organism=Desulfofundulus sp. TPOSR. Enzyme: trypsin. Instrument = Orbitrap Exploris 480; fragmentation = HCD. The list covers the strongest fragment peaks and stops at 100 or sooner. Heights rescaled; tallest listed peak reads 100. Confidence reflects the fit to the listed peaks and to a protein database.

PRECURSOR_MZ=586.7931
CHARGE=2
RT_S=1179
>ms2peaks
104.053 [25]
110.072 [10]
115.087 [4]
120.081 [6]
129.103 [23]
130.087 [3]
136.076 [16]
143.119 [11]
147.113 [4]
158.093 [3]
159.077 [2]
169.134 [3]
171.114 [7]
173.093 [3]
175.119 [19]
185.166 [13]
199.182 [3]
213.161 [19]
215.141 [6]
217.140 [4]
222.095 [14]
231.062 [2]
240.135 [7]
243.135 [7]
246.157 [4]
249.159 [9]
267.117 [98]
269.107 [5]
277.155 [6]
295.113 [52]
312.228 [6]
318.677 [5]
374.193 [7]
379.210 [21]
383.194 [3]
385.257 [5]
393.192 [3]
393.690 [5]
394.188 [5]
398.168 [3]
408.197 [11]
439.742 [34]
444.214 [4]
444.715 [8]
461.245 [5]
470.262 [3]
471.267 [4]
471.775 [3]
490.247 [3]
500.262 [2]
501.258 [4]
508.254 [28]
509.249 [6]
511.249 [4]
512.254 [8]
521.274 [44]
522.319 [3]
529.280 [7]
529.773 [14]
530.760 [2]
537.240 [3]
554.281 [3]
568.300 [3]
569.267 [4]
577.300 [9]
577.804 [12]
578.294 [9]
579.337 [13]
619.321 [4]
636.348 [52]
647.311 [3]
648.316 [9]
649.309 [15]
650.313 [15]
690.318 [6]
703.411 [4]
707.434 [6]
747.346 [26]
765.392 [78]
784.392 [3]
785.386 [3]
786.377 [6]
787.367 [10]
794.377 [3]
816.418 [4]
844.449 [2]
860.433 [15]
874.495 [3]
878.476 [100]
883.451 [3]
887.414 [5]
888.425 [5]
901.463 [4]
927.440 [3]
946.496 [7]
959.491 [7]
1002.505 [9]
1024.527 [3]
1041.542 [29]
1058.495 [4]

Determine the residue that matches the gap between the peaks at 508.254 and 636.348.
Taking the difference yields 128.094, in agreement with lysine (K), residue mass 128.095.

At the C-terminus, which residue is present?
R (arginine).

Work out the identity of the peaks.
104.053 Imm-M
120.081 Imm-F
136.076 Imm-Y
158.093 y1-NH3
175.119 y1
215.141 int(LE-CO)
243.135 int(LE)
249.159 int(YL-CO)
267.117 a2
277.155 int(YL)
295.113 b2
318.677 y5++
374.193 y6-H2O++
379.210 y3
408.197 b3
439.742 y7++
444.214 int(EKEG)
490.247 y4-H2O
508.254 y4
521.274 y8++
537.240 b4
619.321 y5-NH3
636.348 y5
765.392 y6
794.377 b6
878.476 y7
1041.542 y8

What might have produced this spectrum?
MYLEKEGFR
Est. probability: 0.99
Competing matches: nothing close

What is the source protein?
Stage 0 sporulation protein A homolog (GFC01_02775, A0A6N7INK1, Desulfofundulus thermobenzoicus), residues 19 to 27.

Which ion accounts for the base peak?
The annotation at m/z 878.476 is y7, which stands for the last 7 residues (LEKEGFR), charge 1+.

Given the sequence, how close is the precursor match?
Calc. m/z 586.7921, error +1.8 ppm.

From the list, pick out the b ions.
b2, b3, b4 and b6.